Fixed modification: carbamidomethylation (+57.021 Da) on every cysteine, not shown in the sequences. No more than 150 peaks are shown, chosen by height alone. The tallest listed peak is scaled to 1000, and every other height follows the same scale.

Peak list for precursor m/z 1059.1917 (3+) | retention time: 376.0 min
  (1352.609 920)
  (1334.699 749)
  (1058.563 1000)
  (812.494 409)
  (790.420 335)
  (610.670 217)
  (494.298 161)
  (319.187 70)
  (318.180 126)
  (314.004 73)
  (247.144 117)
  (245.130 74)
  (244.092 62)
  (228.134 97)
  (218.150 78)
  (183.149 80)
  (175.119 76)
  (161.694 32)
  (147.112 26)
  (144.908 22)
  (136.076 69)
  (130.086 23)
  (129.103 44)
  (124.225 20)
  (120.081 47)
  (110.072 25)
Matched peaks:
147.112 y1 +K
218.150 y2 +A
494.298 y4 +YI
1352.609 y11
247.144 b2 +FV
318.180 b3 +A
129.103 y1-H2O
130.086 y1-NH3
228.134 internal VQ
244.092 internal DQ
245.130 internal LM
120.081 imm(F)
136.076 imm(Y)
Likeliest peptide: FVALMAISQTIEYVQEDQEEELDYIAK
Estimated probability: 0.60
Lower-ranked matches: none
Neutral mass: 3174.553 Da

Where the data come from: The study covers Homo sapiens and Toxoplasma gondii RH. Recorded for this sample: strain: RH AP2XII-1 mAID / AP2XI-2 mAID; material: infected human foreskin fibroblast cells; genotype: AP2XII-1 and AP2XI-2 conditional double knockdown (auxin-inducible degron); treatment: indole-3-acetic acid (AP2 depletion); time: 48 h; medium: DMEM with 10% fetal bovine serum. Proteins were cut into peptides with trypsin. Instrument: Q Exactive HF.